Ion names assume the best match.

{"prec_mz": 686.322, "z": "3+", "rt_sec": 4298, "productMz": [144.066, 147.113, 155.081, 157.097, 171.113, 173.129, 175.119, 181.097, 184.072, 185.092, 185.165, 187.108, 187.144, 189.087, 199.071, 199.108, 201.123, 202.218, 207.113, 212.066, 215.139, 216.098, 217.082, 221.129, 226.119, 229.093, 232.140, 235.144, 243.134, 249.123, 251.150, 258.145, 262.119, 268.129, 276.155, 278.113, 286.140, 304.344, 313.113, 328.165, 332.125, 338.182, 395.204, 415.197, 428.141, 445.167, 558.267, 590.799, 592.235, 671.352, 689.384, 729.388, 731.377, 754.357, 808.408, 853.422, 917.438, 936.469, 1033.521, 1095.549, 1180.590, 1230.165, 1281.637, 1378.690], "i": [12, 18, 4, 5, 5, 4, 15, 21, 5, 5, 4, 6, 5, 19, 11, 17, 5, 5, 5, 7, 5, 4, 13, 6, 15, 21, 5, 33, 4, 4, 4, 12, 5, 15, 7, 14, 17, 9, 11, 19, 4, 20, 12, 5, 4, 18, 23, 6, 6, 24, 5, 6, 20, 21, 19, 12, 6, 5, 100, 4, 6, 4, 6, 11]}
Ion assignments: y1 +R 175.119; y2 +G 232.140; y3 +Y 395.204; y4 +Y 558.267; y5 +L 671.352; y6 +H 808.408; y7 +Q 936.469; y8 +P 1033.521; y9 +F 1180.590; y9 2+ 590.799; y10 +T 1281.637; y11 +P 1378.690; b2 +DT 217.082; b4 +NN 445.167; b5 +F 592.235; b2-H2O 199.071; b3-H2O 313.113; b4-NH3 428.141; a2 189.087; int(SP-CO) 157.097; int(PT-CO) 171.113; int(PT-H2O) 181.097; int(SP) 185.092; int(PT) 199.108; int(TN) 216.098; int(TF-CO) 221.129; int(PQ) 226.119; int(NN) 229.093; int(TF) 249.123; int(HL) 251.150; int(NF) 262.119; int(SPT-H2O) 268.129; int(SPT) 286.140
Best candidate: DTNNFSPTFPQHLYYGR, 99%
Modified residues: none; Formula: C94H129N25O28; Monoisotopic mass: 2055.9439 Da; Share of listed intensity explained: 61%; Cleavages seen: 14 of 16; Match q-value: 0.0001; Neutral mass: 2055.944 Da; Residues the ladder does not order: D1-T2

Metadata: The digesting enzyme was trypsin. Instrument | Q Exactive.